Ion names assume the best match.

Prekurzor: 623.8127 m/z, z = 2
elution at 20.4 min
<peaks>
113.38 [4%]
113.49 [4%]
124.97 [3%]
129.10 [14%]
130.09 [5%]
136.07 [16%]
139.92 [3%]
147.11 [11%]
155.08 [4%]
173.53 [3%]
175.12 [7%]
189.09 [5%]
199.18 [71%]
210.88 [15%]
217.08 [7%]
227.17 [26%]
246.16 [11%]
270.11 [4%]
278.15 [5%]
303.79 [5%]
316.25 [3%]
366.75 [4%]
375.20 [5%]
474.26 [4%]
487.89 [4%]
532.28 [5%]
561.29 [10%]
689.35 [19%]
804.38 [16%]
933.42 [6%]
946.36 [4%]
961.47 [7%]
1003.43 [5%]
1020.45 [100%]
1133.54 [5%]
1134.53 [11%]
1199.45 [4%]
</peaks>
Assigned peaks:
y9 1020.45
a2 199.18
b2 227.17
y6 689.35
y7 804.38
y2 246.16
y5 561.29
internal SE 217.08
y1 175.12
y8 933.42
y10 1133.54
internal SE-CO 189.09
y9-NH3 1003.43
y3 375.20
y4 474.26
Best hit: IISEDQSVEAR
Certainty: almost certain, 99%
Modified residues: none | Calculated monoisotopic mass: 1245.6201 Da | Precursor mass error: -7.4 ppm | Share of listed intensity explained: 68% | Backbone bonds with an ion: 10 of 10 | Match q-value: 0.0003

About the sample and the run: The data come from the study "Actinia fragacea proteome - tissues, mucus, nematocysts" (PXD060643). Material from Actinia fragacea was analysed. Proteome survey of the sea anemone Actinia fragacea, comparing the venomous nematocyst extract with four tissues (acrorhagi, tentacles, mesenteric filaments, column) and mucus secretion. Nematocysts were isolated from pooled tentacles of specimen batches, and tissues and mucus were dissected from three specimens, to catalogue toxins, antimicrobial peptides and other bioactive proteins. Proteins were digested with trypsin. Instrument: Q Exactive HF; fragmentation: HCD.